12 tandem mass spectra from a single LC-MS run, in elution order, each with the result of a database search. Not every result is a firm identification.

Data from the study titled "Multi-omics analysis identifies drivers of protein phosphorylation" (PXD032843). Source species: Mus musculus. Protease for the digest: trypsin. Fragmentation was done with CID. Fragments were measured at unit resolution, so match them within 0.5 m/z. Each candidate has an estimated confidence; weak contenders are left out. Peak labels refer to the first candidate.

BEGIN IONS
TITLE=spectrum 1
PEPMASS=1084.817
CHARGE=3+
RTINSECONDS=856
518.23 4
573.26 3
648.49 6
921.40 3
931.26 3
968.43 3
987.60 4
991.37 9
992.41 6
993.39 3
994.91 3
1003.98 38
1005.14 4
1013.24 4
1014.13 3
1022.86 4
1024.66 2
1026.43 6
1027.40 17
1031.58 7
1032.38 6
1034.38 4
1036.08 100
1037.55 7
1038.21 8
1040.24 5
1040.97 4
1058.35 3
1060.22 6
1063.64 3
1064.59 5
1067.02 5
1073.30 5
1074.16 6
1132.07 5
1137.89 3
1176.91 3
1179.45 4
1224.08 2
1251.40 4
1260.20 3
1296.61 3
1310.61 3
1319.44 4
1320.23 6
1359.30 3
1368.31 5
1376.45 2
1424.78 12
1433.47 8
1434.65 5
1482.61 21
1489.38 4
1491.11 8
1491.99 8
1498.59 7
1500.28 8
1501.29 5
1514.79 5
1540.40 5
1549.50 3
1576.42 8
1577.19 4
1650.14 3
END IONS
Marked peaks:
- y_4, 518.23
- b_8, 991.37
- b_18(2+), 1260.20
- b_19(2+), 1310.61
- b_20(2+), 1368.31
- b_21(2+), 1424.78
- b_22(2+), 1482.61
- b_20-98(2+), 1319.44
- b_22-98(2+), 1433.47
- b_23-98(2+), 1491.11
- b_8 M+1, 992.41
Candidate: [+304.2071]-EGEAAGGDHETESTS[+79.9663]DK[+304.2071]ETDIDDR (confidence 0.30); or [+304.2071]-EGEAAGGDHETES[+79.9663]TSDK[+304.2071]ETDIDDR (confidence 0.30); or [+304.2071]-EGEAAGGDHET[+79.9663]ESTSDK[+304.2071]ETDIDDR (confidence 0.15); or [+304.2071]-EGEAAGGDHETEST[+79.9663]SDK[+304.2071]ETDIDDR (confidence 0.15)
These differ only in where the modification sits.
Protein match: Phosphatidate cytidylyltransferase 1 (Cds1, P98191)

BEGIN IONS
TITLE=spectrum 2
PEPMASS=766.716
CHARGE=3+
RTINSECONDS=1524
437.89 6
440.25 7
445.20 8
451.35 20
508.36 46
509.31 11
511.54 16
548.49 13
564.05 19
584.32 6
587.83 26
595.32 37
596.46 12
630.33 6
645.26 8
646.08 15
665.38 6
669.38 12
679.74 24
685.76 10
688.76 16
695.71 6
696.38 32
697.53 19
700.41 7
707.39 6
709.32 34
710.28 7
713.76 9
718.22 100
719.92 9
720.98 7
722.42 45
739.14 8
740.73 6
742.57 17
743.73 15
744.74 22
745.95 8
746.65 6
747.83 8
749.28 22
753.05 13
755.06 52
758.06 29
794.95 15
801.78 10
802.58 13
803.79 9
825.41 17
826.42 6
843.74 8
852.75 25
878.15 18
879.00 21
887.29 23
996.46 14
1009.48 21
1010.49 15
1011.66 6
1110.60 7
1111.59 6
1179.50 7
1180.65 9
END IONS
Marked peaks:
- y_1, 451.35
- y_2, 508.36
- y_3, 595.32
- y_4, 696.38
- y_5, 825.41
- y_9(2+), 645.26
- b_4, 722.42
- b_7, 1009.48
- b_8, 1110.60
- b_12(2+), 801.78
- y_10-98(2+), 646.08
- b_9-98, 1179.50
- b_9-18(2+), 630.33
- b_12-98(2+), 753.05
- y_2 M+1, 509.31
- y_3 M+1, 596.46
- y_5 M+1, 826.42
- b_7 M+1, 1010.49
- b_8 M+1, 1111.59
Candidate: [+304.2071]-QDSSTSVTS[+79.9663]PVETSGK[+304.2071] (confidence 0.95)
Monoisotopic mass: 2297.1285 Da | Protein match: NK-tumor recognition protein (Nktr, P30415)

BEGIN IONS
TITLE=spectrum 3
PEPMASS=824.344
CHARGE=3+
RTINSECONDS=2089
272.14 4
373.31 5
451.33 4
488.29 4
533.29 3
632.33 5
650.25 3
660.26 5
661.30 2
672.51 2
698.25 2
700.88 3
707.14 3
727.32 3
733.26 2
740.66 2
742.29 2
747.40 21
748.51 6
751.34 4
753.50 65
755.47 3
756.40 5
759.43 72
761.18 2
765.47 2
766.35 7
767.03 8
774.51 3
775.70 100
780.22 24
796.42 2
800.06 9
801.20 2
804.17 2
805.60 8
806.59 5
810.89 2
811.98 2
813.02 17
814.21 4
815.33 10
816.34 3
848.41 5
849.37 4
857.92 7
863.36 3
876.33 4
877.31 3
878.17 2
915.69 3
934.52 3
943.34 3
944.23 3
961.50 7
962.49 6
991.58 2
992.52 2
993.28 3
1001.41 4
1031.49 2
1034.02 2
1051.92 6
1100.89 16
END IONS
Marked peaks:
- y_2, 272.14
- y_3, 373.31
- y_4, 488.29
- y_6, 660.26
- y_8, 876.33
- b_2, 533.29
- b_3, 632.33
- b_4, 747.40
- b_5, 848.41
- b_6, 961.50
- b_9(2+), 650.25
- b_17(2+), 1100.89
- b_12-98(2+), 800.06
- b_15-98(2+), 943.34
- y_6 M+1, 661.30
- b_4 M+1, 748.51
- y_8 M+1, 877.31
Candidate: [+304.2071]-EVVDTLS[+79.9663]NGS[+79.9663]ETDGDDTPR (confidence 0.90); or [+304.2071]-EVVDTLS[+79.9663]NGSET[+79.9663]DGDDTPR (confidence 0.05)
These differ only in where the modification sits.
Monoisotopic mass: 2470.0110 Da | Protein match: Trafficking protein particle complex subunit 12 (Trappc12, Q8K2L8)

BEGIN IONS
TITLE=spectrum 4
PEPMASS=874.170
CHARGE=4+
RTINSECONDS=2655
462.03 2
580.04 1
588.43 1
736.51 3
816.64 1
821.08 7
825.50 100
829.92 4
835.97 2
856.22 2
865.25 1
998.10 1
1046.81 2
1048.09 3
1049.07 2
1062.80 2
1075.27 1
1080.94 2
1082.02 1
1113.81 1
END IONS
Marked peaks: -
Candidate: [+304.2071]-GGQS[+79.9663]NEALELEEK[+304.2071]ES[+79.9663]SDEERGK[+304.2071] (confidence 0.20); or [+304.2071]-GGQS[+79.9663]NEALELEEK[+304.2071]ESS[+79.9663]DEERGK[+304.2071] (confidence 0.20); or [+304.2071]-GGQSNEALELEEK[+304.2071]ES[+79.9663]S[+79.9663]DEERGK[+304.2071] (confidence 0.20); or none of these (confidence 0.40)
These differ only in where the modification sits.

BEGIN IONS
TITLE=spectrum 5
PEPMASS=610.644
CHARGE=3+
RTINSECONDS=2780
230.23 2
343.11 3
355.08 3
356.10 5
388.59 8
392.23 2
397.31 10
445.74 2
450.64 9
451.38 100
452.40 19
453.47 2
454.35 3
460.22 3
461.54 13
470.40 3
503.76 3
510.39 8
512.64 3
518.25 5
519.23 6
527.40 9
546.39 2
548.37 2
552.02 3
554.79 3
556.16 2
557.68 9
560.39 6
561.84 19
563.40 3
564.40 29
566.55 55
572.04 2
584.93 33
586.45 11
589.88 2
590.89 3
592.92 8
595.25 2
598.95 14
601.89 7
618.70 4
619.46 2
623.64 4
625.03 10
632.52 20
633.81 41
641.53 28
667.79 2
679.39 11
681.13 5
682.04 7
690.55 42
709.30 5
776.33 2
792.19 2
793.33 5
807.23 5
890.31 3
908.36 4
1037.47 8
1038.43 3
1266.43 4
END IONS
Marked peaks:
- y_1, 451.38
- y_2, 564.40
- y_3, 679.39
- y_4, 793.33
- y_4(2+), 397.31
- y_5(2+), 461.54
- b_1, 392.23
- b_4, 807.23
- b_5, 908.36
- b_6, 1037.47
- b_6(2+), 519.23
- b_8, 1266.43
- b_8(2+), 633.81
- b_9(2+), 690.55
- y_2-18, 546.39
- b_4-98, 709.30
- b_6-98(2+), 470.40
- b_7-98(2+), 527.40
- b_8-98(2+), 584.93
- b_8-18(2+), 625.03
- b_9-98(2+), 641.53
- y_1 M+1, 452.40
- b_6 M+1, 1038.43
Candidate: [+304.2071]-ST[+79.9663]SFTENDLK[+304.2071] (confidence 0.40); or [+304.2071]-STS[+79.9663]FTENDLK[+304.2071] (confidence 0.40); or [+304.2071]-S[+79.9663]TSFTENDLK[+304.2071] (confidence 0.15)
These differ only in where the modification sits.
Protein match: Synaptopodin (Synpo, Q8CC35)

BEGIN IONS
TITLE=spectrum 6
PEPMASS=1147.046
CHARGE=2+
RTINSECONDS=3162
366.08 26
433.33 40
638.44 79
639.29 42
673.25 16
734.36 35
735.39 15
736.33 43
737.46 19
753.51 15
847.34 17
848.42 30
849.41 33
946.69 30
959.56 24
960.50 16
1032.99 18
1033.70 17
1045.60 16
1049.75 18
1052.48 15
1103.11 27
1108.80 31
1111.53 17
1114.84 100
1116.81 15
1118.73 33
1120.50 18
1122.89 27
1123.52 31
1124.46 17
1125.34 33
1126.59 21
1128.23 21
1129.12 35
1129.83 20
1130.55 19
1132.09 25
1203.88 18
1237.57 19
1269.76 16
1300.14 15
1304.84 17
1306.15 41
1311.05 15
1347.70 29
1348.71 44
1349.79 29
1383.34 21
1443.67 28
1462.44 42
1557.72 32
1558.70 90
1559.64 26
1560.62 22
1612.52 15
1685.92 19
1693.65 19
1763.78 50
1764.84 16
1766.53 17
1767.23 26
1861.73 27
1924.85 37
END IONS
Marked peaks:
- y_5, 639.29
- y_6, 736.33
- y_11, 1237.57
- y_13, 1462.44
- y_14, 1559.64
- y_16, 1763.78
- b_1, 433.33
- b_4, 734.36
- b_6, 959.56
- b_12, 1557.72
- y_6-98, 638.44
- y_7-98, 753.51
- y_10-98, 1052.48
- b_4 M+1, 735.39
- y_6 M+1, 737.46
- b_6 M+1, 960.50
- y_14 M+1, 1560.62
- y_16 M+1, 1764.84
Candidate: [+304.2071]-QPGFPQPSPSDDPSLS[+79.9663]PR (confidence 0.80); or [+304.2071]-QPGFPQPSPSDDPS[+79.9663]LSPR (confidence 0.20)
These differ only in where the modification sits.
Protein match: Protein phosphatase 1 regulatory subunit 14A (Ppp1r14a, Q91VC7)

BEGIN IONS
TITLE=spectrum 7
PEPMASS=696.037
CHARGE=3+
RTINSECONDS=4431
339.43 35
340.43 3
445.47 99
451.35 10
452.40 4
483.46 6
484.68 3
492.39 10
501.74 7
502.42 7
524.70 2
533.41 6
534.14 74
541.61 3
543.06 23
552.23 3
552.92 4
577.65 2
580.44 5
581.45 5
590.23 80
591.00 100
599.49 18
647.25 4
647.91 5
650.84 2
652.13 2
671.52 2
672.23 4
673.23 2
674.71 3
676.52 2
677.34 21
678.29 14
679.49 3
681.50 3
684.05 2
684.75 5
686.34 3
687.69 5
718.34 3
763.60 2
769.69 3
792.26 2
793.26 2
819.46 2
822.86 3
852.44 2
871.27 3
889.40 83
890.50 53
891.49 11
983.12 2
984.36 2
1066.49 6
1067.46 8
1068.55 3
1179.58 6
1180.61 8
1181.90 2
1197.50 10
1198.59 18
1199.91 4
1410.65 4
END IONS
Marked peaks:
- y_1, 451.35
- y_2, 580.44
- y_3, 677.34
- y_3(2+), 339.43
- y_4, 792.26
- y_5, 889.40
- y_5(2+), 445.47
- y_6(2+), 501.74
- y_7(2+), 552.23
- b_6(2+), 492.39
- b_8, 1197.50
- b_8(2+), 599.49
- b_9(2+), 647.91
- y_8-18, 1198.59
- b_7-18, 1066.49
- b_8-18, 1179.58
- b_8-18(2+), 590.23
- y_1 M+1, 452.40
- y_5 M+1, 890.50
Candidate: [+304.2071]-SAPET[+79.9663]LTLPDPEK[+304.2071] (confidence 0.70); or [+304.2071]-S[+79.9663]APETLTLPDPEK[+304.2071] (confidence 0.30)
These differ only in where the modification sits.
Protein match: Cytoplasmic phosphatidylinositol transfer protein 1 (Pitpnc1, Q8K4R4)

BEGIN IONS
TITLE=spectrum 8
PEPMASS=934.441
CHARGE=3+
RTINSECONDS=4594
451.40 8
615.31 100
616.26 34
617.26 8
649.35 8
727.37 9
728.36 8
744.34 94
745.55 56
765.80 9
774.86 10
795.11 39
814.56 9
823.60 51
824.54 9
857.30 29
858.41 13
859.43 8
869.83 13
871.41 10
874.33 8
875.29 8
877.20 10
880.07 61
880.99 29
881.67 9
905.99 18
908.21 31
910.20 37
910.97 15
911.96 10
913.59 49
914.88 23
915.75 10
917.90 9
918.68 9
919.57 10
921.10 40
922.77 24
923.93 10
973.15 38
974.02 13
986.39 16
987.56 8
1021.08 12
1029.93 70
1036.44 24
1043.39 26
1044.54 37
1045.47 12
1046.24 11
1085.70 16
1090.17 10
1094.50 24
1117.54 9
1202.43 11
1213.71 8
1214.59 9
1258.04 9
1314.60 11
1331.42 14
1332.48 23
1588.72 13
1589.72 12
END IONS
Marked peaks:
- y_5, 615.31
- y_6, 744.34
- y_7, 857.30
- y_8, 986.39
- y_9, 1043.39
- y_11, 1213.71
- y_16(2+), 914.88
- b_4, 649.35
- b_9, 1202.43
- b_10, 1331.42
- b_12, 1588.72
- b_12(2+), 795.11
- b_13(2+), 823.60
- b_14(2+), 880.07
- b_15(2+), 908.21
- b_16(2+), 973.15
- b_17(2+), 1029.93
- y_5 M+1, 616.26
- y_7 M+1, 858.41
- y_8 M+1, 987.56
- b_12 M+1, 1589.72
Candidate: [+304.2071]-GSAEGTS[+79.9663]DLEQEGLGEIEPTEIR (confidence 0.50); or [+304.2071]-GSAEGT[+79.9663]SDLEQEGLGEIEPTEIR (confidence 0.25); or [+304.2071]-GS[+79.9663]AEGTSDLEQEGLGEIEPTEIR (confidence 0.15)
These differ only in where the modification sits.
Protein match: PHD and RING finger domain-containing protein 1 (Phrf1, A6H619)

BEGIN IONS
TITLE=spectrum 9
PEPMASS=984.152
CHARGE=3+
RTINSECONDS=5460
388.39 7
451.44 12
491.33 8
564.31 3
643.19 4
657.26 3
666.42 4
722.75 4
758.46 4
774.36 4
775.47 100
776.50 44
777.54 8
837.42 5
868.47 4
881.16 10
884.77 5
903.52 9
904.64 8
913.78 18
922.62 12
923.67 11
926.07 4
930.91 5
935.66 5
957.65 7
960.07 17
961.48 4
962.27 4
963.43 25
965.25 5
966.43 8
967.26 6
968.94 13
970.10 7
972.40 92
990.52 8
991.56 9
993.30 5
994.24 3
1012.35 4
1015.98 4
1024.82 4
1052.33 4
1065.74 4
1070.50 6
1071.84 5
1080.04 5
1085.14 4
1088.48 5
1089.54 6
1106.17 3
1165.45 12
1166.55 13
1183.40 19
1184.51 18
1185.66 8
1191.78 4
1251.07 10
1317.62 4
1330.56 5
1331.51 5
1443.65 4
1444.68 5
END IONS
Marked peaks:
- y_1, 451.44
- y_2, 564.31
- y_4, 775.47
- y_5, 903.52
- y_6, 990.52
- y_7, 1089.54
- y_15(2+), 991.56
- b_6, 1070.50
- b_7, 1183.40
- b_8, 1330.56
- b_9, 1443.65
- b_11(2+), 837.42
- b_12(2+), 881.16
- b_16(2+), 1088.48
- b_19(2+), 1251.07
- y_4-17, 758.46
- b_6-18, 1052.33
- b_7-18, 1165.45
- b_13-18(2+), 922.62
- y_4 M+1, 776.50
- b_8 M+1, 1331.51
Candidate: [+304.2071]-Y[+79.9663]SSC[+57.0215]STIFLDDSTVSQPNLK[+304.2071] (confidence 0.60); or [+304.2071]-YS[+79.9663]SC[+57.0215]STIFLDDSTVSQPNLK[+304.2071] (confidence 0.15); or [+304.2071]-YSS[+79.9663]C[+57.0215]STIFLDDSTVSQPNLK[+304.2071] (confidence 0.15); or [+304.2071]-YSSC[+57.0215]S[+79.9663]TIFLDDSTVSQPNLK[+304.2071] (confidence 0.10)
These differ only in where the modification sits.
Protein match: Cyclin-Y (Ccny, Q8BGU5)

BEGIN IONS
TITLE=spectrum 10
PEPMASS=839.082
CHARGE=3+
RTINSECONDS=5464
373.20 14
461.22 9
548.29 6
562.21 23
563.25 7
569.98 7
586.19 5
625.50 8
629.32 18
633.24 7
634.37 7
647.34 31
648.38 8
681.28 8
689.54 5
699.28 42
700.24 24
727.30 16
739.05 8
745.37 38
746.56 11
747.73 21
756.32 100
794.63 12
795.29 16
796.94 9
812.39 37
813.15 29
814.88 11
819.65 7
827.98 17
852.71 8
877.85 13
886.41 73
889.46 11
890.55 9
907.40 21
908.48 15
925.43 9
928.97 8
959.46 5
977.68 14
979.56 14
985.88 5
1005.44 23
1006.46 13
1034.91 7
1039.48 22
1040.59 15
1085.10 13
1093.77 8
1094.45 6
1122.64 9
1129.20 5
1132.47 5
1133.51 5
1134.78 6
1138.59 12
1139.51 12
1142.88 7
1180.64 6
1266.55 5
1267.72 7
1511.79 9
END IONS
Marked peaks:
- y_5, 562.21
- y_6, 699.28
- y_7, 812.39
- y_8, 925.43
- y_9, 1039.48
- y_10, 1138.59
- y_10(2+), 569.98
- y_11, 1266.55
- y_13(2+), 756.32
- y_15(2+), 886.41
- b_4, 745.37
- b_6, 1005.44
- b_9(2+), 689.54
- b_10(2+), 739.05
- b_14(2+), 977.68
- y_6-18, 681.28
- b_2-98, 461.22
- b_3-98, 548.29
- b_4-98, 647.34
- b_4-18, 727.30
- b_14-98(2+), 928.97
- b_17-98(2+), 1093.77
- b_4(2+) or b_5-98(2+), 373.20
- y_8-18 or b_6-98, 907.40
- y_5 M+1, 563.25
- b_4-98 M+1, 648.38
- y_6 M+1, 700.24
- b_4 M+1, 746.56
- b_6 M+1, 1006.46
- y_9 M+1, 1040.59
Candidate: [+304.2071]-SS[+79.9663]SVPYPFQVNLLHNSEGR (confidence 0.55); or [+304.2071]-S[+79.9663]SSVPYPFQVNLLHNSEGR (confidence 0.35); or [+304.2071]-SSS[+79.9663]VPYPFQVNLLHNSEGR (confidence 0.05)
These differ only in where the modification sits.
Protein match: Rho guanine nucleotide exchange factor 16 (Arhgef16, Q3U5C8)

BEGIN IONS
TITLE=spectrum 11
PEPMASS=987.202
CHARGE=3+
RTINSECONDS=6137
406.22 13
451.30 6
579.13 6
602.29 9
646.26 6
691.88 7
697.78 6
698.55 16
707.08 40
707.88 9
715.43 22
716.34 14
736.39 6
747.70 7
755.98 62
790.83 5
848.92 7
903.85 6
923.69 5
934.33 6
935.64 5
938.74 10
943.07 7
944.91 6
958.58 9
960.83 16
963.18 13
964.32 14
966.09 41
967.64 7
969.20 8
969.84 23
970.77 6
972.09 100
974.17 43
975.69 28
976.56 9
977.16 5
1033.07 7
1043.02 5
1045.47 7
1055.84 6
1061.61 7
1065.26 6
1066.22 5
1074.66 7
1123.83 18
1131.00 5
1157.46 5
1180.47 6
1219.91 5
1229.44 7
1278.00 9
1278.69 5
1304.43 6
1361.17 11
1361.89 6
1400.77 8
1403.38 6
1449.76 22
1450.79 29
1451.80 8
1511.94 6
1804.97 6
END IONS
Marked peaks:
- y_1, 451.30
- y_10(2+), 755.98
- y_12(2+), 848.92
- y_21(2+), 1278.00
- b_1, 406.22
- b_3, 602.29
- b_4, 715.43
- b_12, 1449.76
- y_10-98(2+), 707.08
- y_14-18(2+), 944.91
Candidate: [+304.2071]-TPVLPSGPPIADPWAPSS[+79.9663]PTRK[+304.2071] (confidence 0.65); or [+304.2071]-TPVLPSGPPIADPWAPS[+79.9663]SPTRK[+304.2071] (confidence 0.20); or [+304.2071]-TPVLPSGPPIADPWAPSSPT[+79.9663]RK[+304.2071] (confidence 0.10)
These differ only in where the modification sits.
Protein match: Epsin-3 (Epn3, Q91W69)

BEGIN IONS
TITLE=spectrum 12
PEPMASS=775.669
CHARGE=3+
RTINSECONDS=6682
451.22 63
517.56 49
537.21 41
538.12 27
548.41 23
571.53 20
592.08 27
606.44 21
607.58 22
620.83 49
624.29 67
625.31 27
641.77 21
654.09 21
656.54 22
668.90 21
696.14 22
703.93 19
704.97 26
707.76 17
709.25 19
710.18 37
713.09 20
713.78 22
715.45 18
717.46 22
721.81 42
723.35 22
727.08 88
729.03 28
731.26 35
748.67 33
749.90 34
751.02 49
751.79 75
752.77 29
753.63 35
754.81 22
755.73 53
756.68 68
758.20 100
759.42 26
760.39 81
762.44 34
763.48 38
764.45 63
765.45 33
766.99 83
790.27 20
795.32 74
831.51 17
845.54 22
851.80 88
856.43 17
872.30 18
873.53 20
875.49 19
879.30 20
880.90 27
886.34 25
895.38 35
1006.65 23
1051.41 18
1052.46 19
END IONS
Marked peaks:
- y_4, 537.21
- y_5, 624.29
- b_4, 879.30
- b_6, 1051.41
- b_11(2+), 795.32
- b_12(2+), 851.80
- b_13(2+), 895.38
- b_8-98(2+), 571.53
- y_5 M+1, 625.31
Candidate: [+304.2071]-MS[+79.9663]YLTAMGADYLSC[+57.0215]DSR (confidence 0.50); or [+304.2071]-MSY[+79.9663]LTAMGADYLSC[+57.0215]DSR (confidence 0.20); or [+304.2071]-MSYLT[+79.9663]AMGADYLSC[+57.0215]DSR (confidence 0.10); or none of these (confidence 0.20)
These differ only in where the modification sits.
Protein match: Tight junction protein 2 (Tjp2, Q9Z0U1)